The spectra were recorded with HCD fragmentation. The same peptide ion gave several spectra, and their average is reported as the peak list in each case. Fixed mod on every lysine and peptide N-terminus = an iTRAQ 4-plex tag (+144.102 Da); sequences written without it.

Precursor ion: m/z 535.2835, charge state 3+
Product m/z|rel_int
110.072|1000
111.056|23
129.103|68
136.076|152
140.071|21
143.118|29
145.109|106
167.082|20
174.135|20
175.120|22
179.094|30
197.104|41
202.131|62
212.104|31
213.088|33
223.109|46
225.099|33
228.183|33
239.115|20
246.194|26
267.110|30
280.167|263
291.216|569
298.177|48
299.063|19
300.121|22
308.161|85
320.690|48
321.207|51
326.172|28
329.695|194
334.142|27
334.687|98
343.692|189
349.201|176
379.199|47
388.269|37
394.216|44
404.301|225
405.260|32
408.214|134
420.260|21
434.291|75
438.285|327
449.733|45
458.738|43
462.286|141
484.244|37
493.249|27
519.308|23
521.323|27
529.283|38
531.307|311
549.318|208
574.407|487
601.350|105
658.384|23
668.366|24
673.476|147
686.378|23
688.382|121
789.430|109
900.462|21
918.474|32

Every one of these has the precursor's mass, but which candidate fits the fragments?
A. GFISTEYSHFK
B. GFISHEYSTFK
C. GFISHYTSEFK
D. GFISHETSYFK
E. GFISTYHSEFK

GFISHETSYFK, choice D. Matched b and y ions stand at 6 for A, 11 for B, 9 for C, 14 for D and 6 for E.

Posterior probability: 99%
Ion assignments:
* 110.072 = Imm-H
* 136.076 = Imm-Y
* 145.109 = tag ion
* 174.135 = a1
* 197.104 = int SH-CO
* 202.131 = b1
* 225.099 = int SH
* 239.115 = int HE-CO
* 267.110 = int HE
* 291.216 = y1
* 321.207 = a2
* 334.687 = b5-H2O²⁺
* 343.692 = b5²⁺
* 349.201 = b2
* 408.214 = b6²⁺
* 434.291 = a3
* 438.285 = y2
* 449.733 = b7-H2O²⁺
* 458.738 = b7²⁺
* 462.286 = b3
* 493.249 = b8-H2O²⁺
* 521.323 = a4
* 529.283 = precursor-H2O³⁺
* 531.307 = b4-H2O
* 549.318 = b4
* 601.350 = y3
* 658.384 = a5
* 668.366 = b5-H2O
* 686.378 = b5
* 688.382 = y4
* 789.430 = y5
* 900.462 = y6-H2O
* 918.474 = y6